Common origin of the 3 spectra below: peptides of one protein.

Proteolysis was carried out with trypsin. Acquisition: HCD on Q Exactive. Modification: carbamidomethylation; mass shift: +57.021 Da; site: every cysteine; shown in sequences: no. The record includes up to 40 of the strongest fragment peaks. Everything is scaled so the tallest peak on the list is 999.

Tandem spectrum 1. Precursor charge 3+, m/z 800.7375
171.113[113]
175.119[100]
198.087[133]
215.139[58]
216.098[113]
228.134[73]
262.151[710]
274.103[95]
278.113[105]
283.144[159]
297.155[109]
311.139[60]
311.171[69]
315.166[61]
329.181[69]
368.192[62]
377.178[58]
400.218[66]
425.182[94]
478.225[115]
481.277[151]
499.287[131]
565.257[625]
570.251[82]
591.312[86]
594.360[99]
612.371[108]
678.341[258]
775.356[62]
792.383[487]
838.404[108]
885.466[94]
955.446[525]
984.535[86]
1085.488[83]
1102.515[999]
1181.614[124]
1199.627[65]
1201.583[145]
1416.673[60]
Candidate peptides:
1) AVGGTLISGEVNTVFYNISTDSR (confident, 98%)
Ion assignments: 175.119 = y1 +R, 262.151 = y2 +S, 377.178 = y3 +D, 478.225 = y4 +T, 565.257 = y5 +S, 678.341 = y6 +I, 792.383 = y7 +N, 955.446 = y8 +Y, 1102.515 = y9 +F, 1201.583 = y10 +V, 1416.673 = y12 +NT, 171.113 = b2 +AV, 228.134 = b3 +G, 499.287 = b6 +GTL, 612.371 = b7 +I, 885.466 = b10 +SGE, 984.535 = b11 +V, 1199.627 = b13 +NT, 775.356 = y7-17, 1085.488 = y9-17, 368.192 = b5-18, 481.277 = b6-18, 594.360 = b7-18, 1181.614 = b13-18, 198.087 = int NT-18, 215.139 = int TL, 216.098 = int NT, 274.103 = int SGE, 278.113 = int YN, 283.144 = int FY-28, 297.155 = int VNT-18, 311.139 = int FY, 315.166 = int VNT, 329.181 = int GGTL, 425.182 = int FYN

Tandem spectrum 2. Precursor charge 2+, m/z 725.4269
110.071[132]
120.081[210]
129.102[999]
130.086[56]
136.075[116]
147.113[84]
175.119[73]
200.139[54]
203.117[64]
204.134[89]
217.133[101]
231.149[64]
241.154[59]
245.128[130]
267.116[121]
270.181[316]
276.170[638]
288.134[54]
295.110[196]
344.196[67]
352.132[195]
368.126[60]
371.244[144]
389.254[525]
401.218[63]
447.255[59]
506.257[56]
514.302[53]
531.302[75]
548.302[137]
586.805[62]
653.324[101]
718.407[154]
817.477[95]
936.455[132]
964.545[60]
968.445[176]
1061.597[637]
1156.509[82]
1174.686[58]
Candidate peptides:
1) FKIPFVGITGSVGK (confident, 99%)
Ion assignments: 147.113 = y1 +K, 204.134 = y2 +G, 447.255 = y5 +GSV, 548.302 = y6 +T, 718.407 = y8 +GI, 817.477 = y9 +V, 964.545 = y10 +F, 1061.597 = y11 +P, 531.302 = y11^2, 1174.686 = y12 +I, 276.170 = b2 +FK, 389.254 = b3 +I, 129.102 = y1-18, 130.086 = y1-17, 371.244 = b3-18, 217.133 = int PF-28, 245.128 = int PF, 270.181 = int VGI, 344.196 = int PFV, 401.218 = int PFVG, 514.302 = int PFVGI, 120.081 = imm(F)

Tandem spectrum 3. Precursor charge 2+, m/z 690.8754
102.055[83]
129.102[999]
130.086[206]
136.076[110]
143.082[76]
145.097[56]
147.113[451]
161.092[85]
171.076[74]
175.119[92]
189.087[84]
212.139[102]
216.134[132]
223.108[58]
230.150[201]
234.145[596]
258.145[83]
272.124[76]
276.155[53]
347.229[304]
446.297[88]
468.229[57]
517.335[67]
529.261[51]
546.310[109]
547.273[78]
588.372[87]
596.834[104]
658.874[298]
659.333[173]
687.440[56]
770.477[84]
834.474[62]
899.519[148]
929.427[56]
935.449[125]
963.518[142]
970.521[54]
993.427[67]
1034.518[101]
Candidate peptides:
1) TSTKEM[Oxidation]VAAVLSK (confident, 99%)
Ion assignments: 147.113 = y1 +K, 234.145 = y2 +S, 347.229 = y3 +L, 446.297 = y4 +V, 517.335 = y5 +A, 588.372 = y6 +A, 687.440 = y7 +V, 834.474 = y8 +M[Oxidation], 963.518 = y9 +E, 546.310 = y10^2 +K, 596.834 = y11^2 +T, 189.087 = b2 +TS, 547.273 = b5 +TKE, 935.449 = b9, 468.229 = b9^2, 1034.518 = b10 +V, 129.102 = y1-18, 130.086 = y1-17, 216.134 = y2-18, 770.477 = y8-64, 899.519 = y9-64, 171.076 = b2-18, 272.124 = b3-18, 529.261 = b5-18, 970.521 = b10-64, 161.092 = a2, 658.874 = p-64^2, 143.082 = int AA, 212.139 = int TK-18, 230.150 = int TK, 258.145 = int KE, 102.055 = imm(E)

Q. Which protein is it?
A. UDP-N-acetylmuramoyl-tripeptide--D-alanyl-D-alanine ligase (murF, A3DE30, Acetivibrio thermocellus).

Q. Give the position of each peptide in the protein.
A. AVGGTLISGEVNTVFYNISTDSR (12-34), FKIPFVGITGSVGK (102-115), TSTKEMVAAVLSK (116-128).

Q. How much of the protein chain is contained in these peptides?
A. covered=50; length=457 residues; coverage=11%